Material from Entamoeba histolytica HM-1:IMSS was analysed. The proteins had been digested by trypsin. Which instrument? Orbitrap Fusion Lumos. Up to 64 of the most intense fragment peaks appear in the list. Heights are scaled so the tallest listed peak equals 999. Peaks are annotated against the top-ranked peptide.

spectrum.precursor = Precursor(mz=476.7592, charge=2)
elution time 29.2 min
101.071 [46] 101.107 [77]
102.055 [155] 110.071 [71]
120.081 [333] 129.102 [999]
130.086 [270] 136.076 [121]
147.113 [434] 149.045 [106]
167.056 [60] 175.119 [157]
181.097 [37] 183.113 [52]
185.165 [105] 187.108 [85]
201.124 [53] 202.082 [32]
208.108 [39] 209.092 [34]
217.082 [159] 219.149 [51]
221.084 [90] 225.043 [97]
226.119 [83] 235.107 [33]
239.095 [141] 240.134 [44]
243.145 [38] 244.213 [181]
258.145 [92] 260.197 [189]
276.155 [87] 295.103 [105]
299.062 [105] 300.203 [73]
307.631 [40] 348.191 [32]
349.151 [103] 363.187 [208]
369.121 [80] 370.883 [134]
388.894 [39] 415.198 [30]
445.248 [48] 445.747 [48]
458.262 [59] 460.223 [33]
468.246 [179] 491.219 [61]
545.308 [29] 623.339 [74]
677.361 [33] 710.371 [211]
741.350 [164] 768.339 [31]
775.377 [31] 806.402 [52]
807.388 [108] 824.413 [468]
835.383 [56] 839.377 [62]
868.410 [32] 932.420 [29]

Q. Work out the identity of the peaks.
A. {"129.102": "y1-H2O", "824.413": "y7", "147.113": "y1", "120.081": "immonium F", "130.086": "y1-NH3", "710.371": "y6", "363.187": "y3", "468.246": "precursor-NH3²⁺", "102.055": "immonium E", "807.388": "y7-NH3", "349.151": "internal NSF", "258.145": "y2-H2O", "276.155": "y2", "226.119": "b2-NH3", "101.107": "a1", "623.339": "y5", "458.262": "y4-H2O", "806.402": "b7", "243.145": "b2", "460.223": "b4-NH3", "677.361": "b6", "348.191": "internal SFL"}

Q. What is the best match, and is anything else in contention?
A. KNSFLSEK [confident]

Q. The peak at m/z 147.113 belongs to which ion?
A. Peak at m/z 147.113, assigned y1: the last residue (K), charge 1+.

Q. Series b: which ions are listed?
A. b2, b6 and b7.

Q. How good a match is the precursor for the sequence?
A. Against the calculated m/z of 476.7585, the error is +1.4 ppm.

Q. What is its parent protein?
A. Antigen (EHI_004370, C4LYQ0), residues 106 to 113.